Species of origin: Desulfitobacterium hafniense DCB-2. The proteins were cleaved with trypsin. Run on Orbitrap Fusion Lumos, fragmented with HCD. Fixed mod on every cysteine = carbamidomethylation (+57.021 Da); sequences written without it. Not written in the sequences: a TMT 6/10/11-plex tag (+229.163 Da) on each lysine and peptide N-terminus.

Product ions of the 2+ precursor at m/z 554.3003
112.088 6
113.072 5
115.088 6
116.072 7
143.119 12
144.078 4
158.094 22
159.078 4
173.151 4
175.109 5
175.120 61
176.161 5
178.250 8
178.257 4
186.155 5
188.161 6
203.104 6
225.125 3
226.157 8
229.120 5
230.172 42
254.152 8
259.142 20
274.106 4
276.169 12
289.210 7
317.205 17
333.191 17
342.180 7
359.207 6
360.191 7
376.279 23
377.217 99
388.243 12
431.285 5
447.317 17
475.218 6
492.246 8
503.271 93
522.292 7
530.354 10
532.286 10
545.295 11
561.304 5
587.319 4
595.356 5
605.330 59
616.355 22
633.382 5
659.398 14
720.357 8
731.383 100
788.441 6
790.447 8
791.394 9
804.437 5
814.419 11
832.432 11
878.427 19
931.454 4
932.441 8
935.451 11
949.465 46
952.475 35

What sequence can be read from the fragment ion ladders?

The precursor appears at m/z 554.3003 with charge 2+; its neutral mass is 1106.586 Da.

Starting from water plus a proton (19.018), the y series reads from the C-terminus:
y1 175.120: +156.102 = R
y2 276.169: +101.049 = T
y3 377.217: +101.048 = T
y4 492.246: +115.029 = D
y5 605.330: +113.084 = L/I
y6 720.357: +115.027 = D
y7 791.394: +71.037 = A
Going from the last y ion to the whole peptide (MH+): 316.20 = S with the terminal +229.16

b ladder as read from the N-terminus, with a proton (1.007) as the base:
b1 317.205: +316.198 = S with the terminal +229.16
b2 388.243: +71.038 = A
b3 503.271: +115.028 = D
b4 616.355: +113.084 = L/I
b5 731.383: +115.028 = D
b6 832.432: +101.049 = T
Difference between MH+ less water and the last b ion: 257.15 = a mass that would fit R + T

Peptide: SADLDTTR | calculated mass: 1106.577 Da. These steps cannot tell L from I.

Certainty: confident
Labelled peaks: 112.088 (imm. R-NH3) | 158.094 (y1-NH3) | 175.109 (internal TT-CO) | 175.120 (y1) | 203.104 (internal TT) | 229.120 (internal DL) | 230.172 (whole tag) | 259.142 (y2-NH3) | 276.169 (y2) | 289.210 (a1) | 317.205 (b1) | 359.207 (y3-H2O) | 360.191 (y3-NH3) | 377.217 (y3) | 388.243 (b2) | 475.218 (y4-NH3) | 492.246 (y4) | 503.271 (b3) | 545.295 (p-H2O^2) | 587.319 (y5-H2O) | 605.330 (y5) | 616.355 (b4) | 720.357 (y6) | 731.383 (b5) | 791.394 (y7) | 804.437 (a6) | 814.419 (b6-H2O) | 832.432 (b6)